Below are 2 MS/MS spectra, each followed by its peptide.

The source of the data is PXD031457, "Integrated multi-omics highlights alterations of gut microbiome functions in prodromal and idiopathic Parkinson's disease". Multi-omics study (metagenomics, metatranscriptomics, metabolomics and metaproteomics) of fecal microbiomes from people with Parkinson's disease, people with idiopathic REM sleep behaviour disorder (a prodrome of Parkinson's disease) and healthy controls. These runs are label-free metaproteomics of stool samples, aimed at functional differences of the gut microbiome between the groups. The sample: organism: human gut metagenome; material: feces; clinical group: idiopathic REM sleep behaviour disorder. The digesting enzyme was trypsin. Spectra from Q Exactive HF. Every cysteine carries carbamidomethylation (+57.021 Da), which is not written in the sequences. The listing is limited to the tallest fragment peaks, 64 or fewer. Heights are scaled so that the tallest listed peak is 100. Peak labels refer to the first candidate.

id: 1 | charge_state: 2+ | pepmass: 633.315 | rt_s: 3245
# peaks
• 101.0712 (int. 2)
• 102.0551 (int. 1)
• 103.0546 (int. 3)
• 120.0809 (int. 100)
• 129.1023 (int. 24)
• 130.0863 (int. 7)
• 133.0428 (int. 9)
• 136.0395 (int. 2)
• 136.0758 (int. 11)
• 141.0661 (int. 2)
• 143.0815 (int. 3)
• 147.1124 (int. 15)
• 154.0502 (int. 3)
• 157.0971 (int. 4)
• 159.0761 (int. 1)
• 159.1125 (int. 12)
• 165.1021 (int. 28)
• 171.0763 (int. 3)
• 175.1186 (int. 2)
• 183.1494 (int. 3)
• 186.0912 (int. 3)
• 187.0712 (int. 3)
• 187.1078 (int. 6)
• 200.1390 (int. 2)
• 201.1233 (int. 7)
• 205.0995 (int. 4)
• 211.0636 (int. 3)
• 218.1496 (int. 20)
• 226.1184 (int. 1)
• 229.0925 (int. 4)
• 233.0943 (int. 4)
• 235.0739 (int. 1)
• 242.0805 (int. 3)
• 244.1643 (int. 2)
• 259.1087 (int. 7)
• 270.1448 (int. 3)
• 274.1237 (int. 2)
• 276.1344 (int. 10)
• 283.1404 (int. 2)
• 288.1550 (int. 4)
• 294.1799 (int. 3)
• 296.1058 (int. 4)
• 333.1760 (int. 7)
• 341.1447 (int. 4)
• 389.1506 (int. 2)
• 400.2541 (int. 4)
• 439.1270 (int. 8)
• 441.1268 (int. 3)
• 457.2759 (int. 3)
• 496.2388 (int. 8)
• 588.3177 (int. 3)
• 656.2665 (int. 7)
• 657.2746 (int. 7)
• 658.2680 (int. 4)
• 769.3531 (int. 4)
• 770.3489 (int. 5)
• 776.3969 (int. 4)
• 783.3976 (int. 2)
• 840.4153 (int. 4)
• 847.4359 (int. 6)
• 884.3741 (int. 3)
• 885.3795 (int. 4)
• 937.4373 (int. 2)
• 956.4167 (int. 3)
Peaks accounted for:
| m/z | ion |
|---|---|
| 147.1124 | y1+ |
| 400.2541 | y4+ |
| 457.2759 | y5+ |
| 588.3177 | y6+ |
| 776.3969 | y8+ |
| 847.4359 | y9+ |
| 187.1078 | b2+ |
| 288.1550 | b3+ |
| 129.1023 | y1-H2O+ |
| 130.0863 | y1-NH3+ |
| 270.1448 | b3-H2O+ |
| 159.1125 | a2+ |
Putative peptide: SVTMASTMGPGVK
Estimated confidence: 99%
Mods: none; Theoretical neutral mass: 1264.6155 Da; Measured neutral mass: 1264.615 Da

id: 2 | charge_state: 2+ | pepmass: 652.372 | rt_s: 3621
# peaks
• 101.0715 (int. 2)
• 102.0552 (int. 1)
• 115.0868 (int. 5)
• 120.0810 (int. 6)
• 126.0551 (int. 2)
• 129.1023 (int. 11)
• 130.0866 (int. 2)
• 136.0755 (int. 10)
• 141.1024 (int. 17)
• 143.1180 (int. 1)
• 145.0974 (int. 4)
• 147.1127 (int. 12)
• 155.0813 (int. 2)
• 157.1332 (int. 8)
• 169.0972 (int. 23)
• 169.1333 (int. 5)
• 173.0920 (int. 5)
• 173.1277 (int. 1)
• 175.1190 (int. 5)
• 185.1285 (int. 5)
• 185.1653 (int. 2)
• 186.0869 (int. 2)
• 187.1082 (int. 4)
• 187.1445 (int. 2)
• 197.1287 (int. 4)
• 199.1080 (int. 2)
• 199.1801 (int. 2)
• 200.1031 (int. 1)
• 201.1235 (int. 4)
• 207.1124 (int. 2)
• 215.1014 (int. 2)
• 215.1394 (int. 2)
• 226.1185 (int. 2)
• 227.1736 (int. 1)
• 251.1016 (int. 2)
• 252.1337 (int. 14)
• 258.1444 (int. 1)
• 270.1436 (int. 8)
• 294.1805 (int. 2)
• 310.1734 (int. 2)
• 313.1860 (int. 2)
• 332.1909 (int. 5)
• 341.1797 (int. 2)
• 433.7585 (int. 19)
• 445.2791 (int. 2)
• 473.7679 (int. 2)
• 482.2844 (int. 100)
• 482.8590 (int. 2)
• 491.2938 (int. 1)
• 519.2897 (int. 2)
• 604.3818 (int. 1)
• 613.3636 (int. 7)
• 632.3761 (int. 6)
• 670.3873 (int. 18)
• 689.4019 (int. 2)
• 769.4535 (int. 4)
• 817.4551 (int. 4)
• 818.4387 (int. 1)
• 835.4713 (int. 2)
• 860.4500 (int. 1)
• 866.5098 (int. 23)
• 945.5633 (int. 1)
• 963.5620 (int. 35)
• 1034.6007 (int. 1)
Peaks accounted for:
| m/z | ion |
|---|---|
| 147.1127 | y1+ |
| 332.1909 | y3+ |
| 445.2791 | y4+ |
| 613.3636 | y6+ |
| 670.3873 | y7+ |
| 769.4535 | y8+ |
| 866.5098 | y9+ |
| 433.7585 | y9++ |
| 963.5620 | y10+ |
| 482.2844 | y10++ |
| 1034.6007 | y11+ |
| 173.0920 | b2+ |
| 270.1436 | b3+ |
| 341.1797 | b4+ |
| 129.1023 | y1-H2O+ |
| 130.0866 | y1-NH3+ |
| 258.1444 | y2-NH3+ |
| 473.7679 | y10-NH3++ |
| 155.0813 | b2-H2O+ |
| 252.1337 | b3-H2O+ |
| 145.0974 | a2+ |
| 313.1860 | a4+ |
| 141.1024 | int. PA-CO |
| 157.1332 | int. AL-CO |
| 169.0972 | int. PA |
| 169.1333 | int. PV-CO |
| 185.1285 | int. AL |
| 186.0869 | int. GQ |
| 197.1287 | int. PV |
| 199.1080 | int. TP |
| 226.1185 | int. GPA |
| 294.1805 | int. PPV |
| 519.2897 | int. PAPPVG |
| 101.0715 | immonium Q |
Putative peptide: ATPAPPVGPALGQK
Estimated confidence: 99%
Mods: none; Theoretical neutral mass: 1302.7296 Da; Measured neutral mass: 1302.729 Da